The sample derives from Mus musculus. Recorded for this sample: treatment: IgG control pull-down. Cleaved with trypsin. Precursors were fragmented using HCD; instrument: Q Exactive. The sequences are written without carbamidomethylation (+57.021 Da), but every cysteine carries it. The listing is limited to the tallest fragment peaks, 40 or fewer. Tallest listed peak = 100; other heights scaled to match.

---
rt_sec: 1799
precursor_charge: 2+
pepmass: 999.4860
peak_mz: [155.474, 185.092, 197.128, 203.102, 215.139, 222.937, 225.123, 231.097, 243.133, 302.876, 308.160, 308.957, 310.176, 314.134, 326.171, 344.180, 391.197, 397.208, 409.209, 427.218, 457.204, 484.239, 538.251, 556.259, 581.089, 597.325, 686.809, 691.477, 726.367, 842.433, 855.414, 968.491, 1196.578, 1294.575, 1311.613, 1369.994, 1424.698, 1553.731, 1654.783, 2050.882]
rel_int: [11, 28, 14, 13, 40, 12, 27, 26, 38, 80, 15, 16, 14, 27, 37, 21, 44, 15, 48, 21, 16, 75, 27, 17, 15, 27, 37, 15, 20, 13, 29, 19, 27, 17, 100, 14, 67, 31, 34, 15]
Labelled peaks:
* 310.176 = y2
* 397.208 = y3
* 484.239 = y4
* 597.325 = y5
* 726.367 = y6
* 855.414 = y7
* 968.491 = y8
* 1196.578 = y10
* 1311.613 = y11
* 1424.698 = y12
* 1553.731 = y13
* 1654.783 = y14
* 243.133 = b2
* 344.180 = b3
* 1294.575 = y11-NH3
* 225.123 = b2-H2O
* 326.171 = b3-H2O
* 427.218 = b4-H2O
* 556.259 = b5-H2O
* 215.139 = a2
* 185.092 = internal-TT-H2O
* 203.102 = internal-TT
* 231.097 = internal-TE
* 457.204 = internal-IDNN
Best candidate: ELTTEIDNNIEQ[Deamidated]ISSYK
How sure: 0.99
Alternatives: none
Chemical formula: C85H136N20O35
Monoisotopic mass: 1996.9477 Da
Precursor error: +4.9 ppm
Backbone bonds with an ion: 13 of 16
Source protein: Keratin, type I cytoskeletal 10 (KRT10, P13645)
Location: 346-362
Neutral mass: 1996.957 Da
Order taken from the database: E1-L2, Y16-K17